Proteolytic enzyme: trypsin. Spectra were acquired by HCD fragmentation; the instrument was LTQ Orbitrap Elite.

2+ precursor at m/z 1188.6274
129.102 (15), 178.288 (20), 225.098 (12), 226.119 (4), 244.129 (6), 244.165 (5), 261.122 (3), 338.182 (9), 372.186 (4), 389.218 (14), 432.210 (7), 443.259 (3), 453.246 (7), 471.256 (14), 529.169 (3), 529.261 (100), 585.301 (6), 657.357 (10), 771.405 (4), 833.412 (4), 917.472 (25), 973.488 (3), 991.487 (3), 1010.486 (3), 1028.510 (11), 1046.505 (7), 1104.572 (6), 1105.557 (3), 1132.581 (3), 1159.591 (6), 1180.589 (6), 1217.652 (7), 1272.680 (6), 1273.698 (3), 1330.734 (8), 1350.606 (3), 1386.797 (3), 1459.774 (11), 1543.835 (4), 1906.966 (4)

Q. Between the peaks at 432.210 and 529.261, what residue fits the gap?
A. The difference is 97.051, which corresponds to proline (P), residue mass 97.053.

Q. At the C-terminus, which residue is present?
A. Glutamine, written Q.

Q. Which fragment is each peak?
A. internal DK at 244.13, internal PY at 261.12, b4+ at 372.19, internal PYK at 389.22, y4+ at 432.21, a5+ at 443.26, b5-H2O+ at 453.25, b5+ at 471.26, y5+ at 529.26, b6+ at 585.30, y6+ at 657.36, b8+ at 833.41, y8+ at 917.47, b10+ at 991.49, y9-H2O+ at 1028.51, y9+ at 1046.51, b11+ at 1104.57, y10+ at 1159.59, b12+ at 1217.65, y11+ at 1272.68, b13+ at 1330.73, b14+ at 1459.77, y14+ at 1543.84

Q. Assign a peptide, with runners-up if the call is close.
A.
1. GADKVNTFSALLLEPYKPPSTQ - very strong, 99%

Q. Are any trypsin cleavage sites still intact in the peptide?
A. 1 altogether: after K4.

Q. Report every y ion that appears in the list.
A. y4, y5, y6, y8, y9, y10, y11 and y14.